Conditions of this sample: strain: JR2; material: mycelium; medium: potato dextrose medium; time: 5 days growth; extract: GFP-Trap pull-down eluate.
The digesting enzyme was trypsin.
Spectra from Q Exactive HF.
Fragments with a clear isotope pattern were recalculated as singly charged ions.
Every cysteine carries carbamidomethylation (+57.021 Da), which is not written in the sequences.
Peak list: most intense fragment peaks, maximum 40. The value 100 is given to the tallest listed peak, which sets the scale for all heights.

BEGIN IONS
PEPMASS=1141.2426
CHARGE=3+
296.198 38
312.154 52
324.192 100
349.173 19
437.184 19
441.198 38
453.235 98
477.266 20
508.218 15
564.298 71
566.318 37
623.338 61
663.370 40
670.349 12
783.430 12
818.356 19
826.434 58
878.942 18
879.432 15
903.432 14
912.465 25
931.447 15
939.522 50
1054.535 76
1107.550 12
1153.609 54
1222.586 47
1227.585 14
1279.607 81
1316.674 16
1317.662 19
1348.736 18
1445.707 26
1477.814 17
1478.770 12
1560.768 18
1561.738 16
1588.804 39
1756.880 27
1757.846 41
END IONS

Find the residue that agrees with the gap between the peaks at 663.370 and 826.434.
The gap comes to 163.064. The residue that fits is tyrosine (Y), residue mass 163.063.

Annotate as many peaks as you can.
  349.173 y3 +DSK
  477.266 y4 +K
  564.298 y5 +S
  663.370 y6 +V
  826.434 y7 +Y
  939.522 y8 +L
  1054.535 y9 +D
  1153.609 y10 +V
  1316.674 y11 +Y
  1445.707 y12 +E
  1560.768 y13 +D
  1756.880 y15 +PV
  878.942 y15²⁺
  324.192 b3 +[-17.0265]-QLV
  453.235 b4 +E
  566.318 b5 +L
  623.338 b6 +G
  1107.550 b10
  1348.736 b12 +KL
  1477.814 b13 +E
  296.198 a3
  312.154 int. PVD
  441.198 int. PVDE

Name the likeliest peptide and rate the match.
{"[-17.0265]-QLVELGLDQQKLESTPVDEYVDLYVSKDSK": 0.99}

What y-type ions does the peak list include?
y3, y4, y5, y6, y7, y8, y9, y10, y11, y12, y13 and y15.

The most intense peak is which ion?
The peak at m/z 324.192 is b3: the first 3 residues (QLV), charge 1+.